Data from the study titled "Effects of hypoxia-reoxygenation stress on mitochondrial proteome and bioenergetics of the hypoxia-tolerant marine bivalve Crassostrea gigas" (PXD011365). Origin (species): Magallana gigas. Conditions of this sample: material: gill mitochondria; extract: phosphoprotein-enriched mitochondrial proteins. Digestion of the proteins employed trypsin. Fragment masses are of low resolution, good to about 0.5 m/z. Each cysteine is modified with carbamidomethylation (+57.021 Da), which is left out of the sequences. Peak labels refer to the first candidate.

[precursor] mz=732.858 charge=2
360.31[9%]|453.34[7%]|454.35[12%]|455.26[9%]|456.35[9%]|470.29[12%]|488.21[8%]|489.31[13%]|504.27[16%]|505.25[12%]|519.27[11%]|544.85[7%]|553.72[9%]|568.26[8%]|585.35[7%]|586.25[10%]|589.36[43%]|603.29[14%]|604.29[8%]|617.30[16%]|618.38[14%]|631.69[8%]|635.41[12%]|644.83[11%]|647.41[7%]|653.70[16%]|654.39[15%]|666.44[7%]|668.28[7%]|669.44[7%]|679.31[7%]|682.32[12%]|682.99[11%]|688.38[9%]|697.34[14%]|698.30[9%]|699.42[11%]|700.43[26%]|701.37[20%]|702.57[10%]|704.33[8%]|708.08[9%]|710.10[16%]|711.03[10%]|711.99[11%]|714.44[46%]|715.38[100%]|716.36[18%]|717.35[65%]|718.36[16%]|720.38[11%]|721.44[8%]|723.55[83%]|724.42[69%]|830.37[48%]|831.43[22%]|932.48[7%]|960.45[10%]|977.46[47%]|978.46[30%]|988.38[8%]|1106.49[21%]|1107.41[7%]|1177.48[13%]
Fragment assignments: 360.31 (y3 +GKR) | 603.29 (y5 +NE) | 717.35 (y6 +N) | 830.37 (y7 +I) | 977.46 (y8 +F) | 1106.49 (y9 +E) | 553.72 (y9(2+)) | 1177.48 (y10 +A) | 589.36 (y10(2+)) | 682.32 (y12(2+) +GE) | 488.21 (b5) | 585.35 (y5-18) | 586.25 (y5-17) | 960.45 (y8-17) | 544.85 (y9-18(2+)) | 617.30 (b6-18) | 489.31 (y4 or y8(2+)) | 723.55 (precursor-18(2+)) | 718.36 (y6 iso1) | 831.43 (y7 iso1) | 978.46 (y8 iso1) | 1107.41 (y9 iso1)
ID: TGEAEFINNEGKR, 0.99
Modified residues: none; Monoisotopic mass: 1463.7005 Da; Intensity explained: 44%; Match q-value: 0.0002; Measured neutral mass: 1463.701 Da; Order not shown by the fragments: G2-E3, N9-E10, G11-R13